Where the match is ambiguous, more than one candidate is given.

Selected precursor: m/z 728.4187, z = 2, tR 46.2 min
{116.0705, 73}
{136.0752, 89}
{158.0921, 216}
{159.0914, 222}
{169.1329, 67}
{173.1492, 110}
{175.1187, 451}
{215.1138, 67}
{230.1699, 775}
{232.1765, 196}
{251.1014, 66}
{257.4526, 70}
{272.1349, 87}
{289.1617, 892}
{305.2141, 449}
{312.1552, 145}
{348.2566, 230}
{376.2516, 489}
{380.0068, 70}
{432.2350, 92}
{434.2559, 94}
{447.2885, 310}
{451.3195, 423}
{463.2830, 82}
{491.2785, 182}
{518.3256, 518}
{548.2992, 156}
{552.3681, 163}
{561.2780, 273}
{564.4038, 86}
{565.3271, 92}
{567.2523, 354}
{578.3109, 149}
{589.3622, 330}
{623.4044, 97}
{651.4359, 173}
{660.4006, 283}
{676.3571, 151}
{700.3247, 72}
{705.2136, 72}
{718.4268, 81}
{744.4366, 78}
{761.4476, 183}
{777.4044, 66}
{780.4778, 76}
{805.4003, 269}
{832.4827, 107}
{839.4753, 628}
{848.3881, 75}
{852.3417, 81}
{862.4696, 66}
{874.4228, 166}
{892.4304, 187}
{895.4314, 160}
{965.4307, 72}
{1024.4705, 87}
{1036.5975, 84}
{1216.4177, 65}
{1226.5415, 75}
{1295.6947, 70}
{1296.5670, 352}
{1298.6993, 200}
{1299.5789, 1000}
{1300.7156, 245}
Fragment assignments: y1 = 451.3195 | y2 = 564.4038 | y3 = 651.4359 | y4 = 780.4778 | y7 = 1036.5975 | b2 = 491.2785 | b3 = 548.2992 | b4 = 676.3571 | b5 = 805.4003 | b6 = 892.4304 | b6-H2O = 874.4228 | a2 = 463.2830 | a5 = 777.4044 | cleaved tag = 305.2141
Best hit: [+304.2071]-DAGQESIK[+304.2071]
Confidence: very high, 99%
Precursor mass error: +0.2 ppm | Matched intensity: 19% | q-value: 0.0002 | Order not fixed by the main ion series: none
Another precursor seems to contribute: [+304.2071]-AAAAATAATK[+304.2071] (2+, m/z 727.94): b2 = 447.2885 | b3 = 518.3256 | y2 = 552.3681 | b4 = 589.3622 | y3 = 623.4044 | b5 = 660.4006 | b6 = 761.4476 | b7 = 832.4827

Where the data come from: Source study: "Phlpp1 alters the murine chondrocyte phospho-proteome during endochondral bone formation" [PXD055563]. Organism(s): Mus musculus. Recorded for this sample: material: chondrocytes; extract: total protein (unenriched); fraction: 08. Peptides were generated by digestion with trypsin. The data come from Orbitrap Fusion Lumos.